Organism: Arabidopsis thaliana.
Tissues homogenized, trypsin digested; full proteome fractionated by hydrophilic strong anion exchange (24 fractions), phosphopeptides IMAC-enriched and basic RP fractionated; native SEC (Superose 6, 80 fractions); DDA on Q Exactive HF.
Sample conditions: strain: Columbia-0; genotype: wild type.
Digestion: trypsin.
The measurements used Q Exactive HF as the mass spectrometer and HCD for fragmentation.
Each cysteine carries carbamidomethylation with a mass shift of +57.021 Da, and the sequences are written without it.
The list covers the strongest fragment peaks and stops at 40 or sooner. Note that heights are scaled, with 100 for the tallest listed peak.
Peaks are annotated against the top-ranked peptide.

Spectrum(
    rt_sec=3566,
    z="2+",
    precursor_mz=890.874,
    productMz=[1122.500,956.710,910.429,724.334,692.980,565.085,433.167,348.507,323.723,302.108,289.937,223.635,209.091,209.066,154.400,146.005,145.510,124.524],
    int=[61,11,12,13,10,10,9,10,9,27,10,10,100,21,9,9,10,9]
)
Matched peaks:
| m/z | ion |
|---|---|
| 724.334 | y7 |
| 910.429 | y8 +W |
| 1122.500 | y10 +PD |
Likeliest peptide: QDDWNPDWQSTSSSK
Certainty: 60%